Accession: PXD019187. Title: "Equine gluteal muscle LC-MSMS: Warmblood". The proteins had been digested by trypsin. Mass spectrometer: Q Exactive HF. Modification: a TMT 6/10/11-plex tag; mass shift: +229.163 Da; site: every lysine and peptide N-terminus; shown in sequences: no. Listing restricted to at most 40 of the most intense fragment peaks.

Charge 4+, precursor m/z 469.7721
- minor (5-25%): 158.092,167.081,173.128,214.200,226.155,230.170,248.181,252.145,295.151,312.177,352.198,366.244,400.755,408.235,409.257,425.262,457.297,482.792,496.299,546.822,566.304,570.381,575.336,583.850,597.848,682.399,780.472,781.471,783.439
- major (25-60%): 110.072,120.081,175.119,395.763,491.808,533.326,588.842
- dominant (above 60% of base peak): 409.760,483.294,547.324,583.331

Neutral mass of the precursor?
From (m/z − 1.00728) × 4 we get 1875.059 Da.

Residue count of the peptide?
13 amino acid residues.

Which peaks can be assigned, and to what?
175.119 = y1 +R, 312.177 = y2 +H, 425.262 = y3 +L, 496.299 = y4 +A, 583.331 = y5 +S, 682.399 = y6 +V, 783.439 = y7 +T, 366.244 = b3 2+ +KGS, 409.760 = b4 2+ +S, 483.294 = b5 2+ +F, 547.324 = b6 2+ +Q, 597.848 = b7 2+ +T, 158.092 = y1-NH3, 295.151 = y2-NH3, 408.235 = y3-NH3, 566.304 = y5-NH3, 400.755 = b4-H2O 2+, 588.842 = b7-H2O 2+, 110.072 = immonium H, 120.081 = immonium F, 230.170 = cleaved tag

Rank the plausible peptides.
KGSSFQTVSALHR
Probability: 99%

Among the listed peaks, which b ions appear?
b3, b4, b5, b6 and b7.

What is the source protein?
Myosin-7 (MYH7, Q8MJU9), residues 640 to 652; the same sequence is also encoded elsewhere (other genes: 1).

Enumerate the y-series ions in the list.
y1, y2, y3, y4, y5, y6 and y7.